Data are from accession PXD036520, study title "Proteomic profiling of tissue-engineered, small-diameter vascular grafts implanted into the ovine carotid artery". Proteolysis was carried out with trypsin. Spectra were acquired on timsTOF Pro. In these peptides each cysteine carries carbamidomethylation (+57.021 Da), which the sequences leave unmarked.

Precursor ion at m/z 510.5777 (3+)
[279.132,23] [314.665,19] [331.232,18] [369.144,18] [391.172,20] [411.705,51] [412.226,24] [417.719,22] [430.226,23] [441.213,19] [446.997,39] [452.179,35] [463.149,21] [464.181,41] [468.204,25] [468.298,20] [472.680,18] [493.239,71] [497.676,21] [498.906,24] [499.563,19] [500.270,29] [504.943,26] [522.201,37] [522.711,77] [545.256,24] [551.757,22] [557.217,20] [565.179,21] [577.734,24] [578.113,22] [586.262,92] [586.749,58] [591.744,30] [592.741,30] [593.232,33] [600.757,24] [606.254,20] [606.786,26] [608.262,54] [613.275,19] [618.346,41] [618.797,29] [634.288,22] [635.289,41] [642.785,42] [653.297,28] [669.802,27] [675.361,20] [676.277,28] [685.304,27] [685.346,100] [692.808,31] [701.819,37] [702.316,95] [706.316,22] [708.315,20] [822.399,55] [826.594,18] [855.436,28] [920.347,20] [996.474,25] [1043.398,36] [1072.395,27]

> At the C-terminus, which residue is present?
Lysine (K)

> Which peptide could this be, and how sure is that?
KSVDDYHGCHLAK
Confidence in the match: very strong

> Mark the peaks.
mz,ion
331.232,y3
468.298,y4
314.665,y5 2+
685.346,y6
822.399,y7
411.705,y7 2+
493.239,y8 2+
608.262,y10 2+
430.226,b4
545.256,b5
708.315,b6
692.808,y12-NH3 2+
412.226,b4-H2O
522.711,b9-H2O 2+
591.744,b10-NH3 2+
468.204,int(GCHL)

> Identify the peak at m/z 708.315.
m/z 708.315 represents b6, namely the first 6 residues (KSVDDY), charge 1+.

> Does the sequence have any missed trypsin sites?
1 left uncut: after K1.

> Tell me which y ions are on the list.
y3, y4, y5, y6, y7, y8 and y10.

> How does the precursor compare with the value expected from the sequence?
+1.3 ppm, based on a calculated m/z of 510.5770.